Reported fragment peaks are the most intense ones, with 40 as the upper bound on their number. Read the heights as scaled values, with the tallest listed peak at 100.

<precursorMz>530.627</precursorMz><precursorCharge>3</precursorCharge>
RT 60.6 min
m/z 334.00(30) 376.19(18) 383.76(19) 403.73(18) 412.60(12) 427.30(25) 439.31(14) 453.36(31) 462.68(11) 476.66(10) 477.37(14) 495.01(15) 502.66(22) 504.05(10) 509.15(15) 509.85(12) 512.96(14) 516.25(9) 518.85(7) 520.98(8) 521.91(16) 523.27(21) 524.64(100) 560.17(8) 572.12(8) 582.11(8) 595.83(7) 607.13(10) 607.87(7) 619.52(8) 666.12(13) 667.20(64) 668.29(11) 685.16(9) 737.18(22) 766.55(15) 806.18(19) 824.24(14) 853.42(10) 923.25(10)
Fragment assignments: 334.00: y6-H2O++ or b3++, 427.30: y8++, 453.36: b6++, 462.68: y9++, 509.85: b7++, 524.64: p-H2O+++, 560.17: b8++, 572.12: y5, 595.83: b9++, 666.12: b3, 685.16: y6, 737.18: b4, 806.18: b5, 853.42: y8
First choice: (tmt)-C(cam)LYAS(-h2o)VLTAQPR [25%]; or (tmt)-C(cam)LYASVLT(-h2o)AQPR [10%]
Too few site-determining ions to place the modification firmly.
Precursor neutral mass: 1588.859 Da

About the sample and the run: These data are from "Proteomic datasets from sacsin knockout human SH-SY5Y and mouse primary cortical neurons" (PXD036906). The sample was obtained from Mus musculus. Protease for the digest: trypsin. MS2 fragmentation method: CID. Fragments were measured at unit resolution, so match them within 0.5 m/z.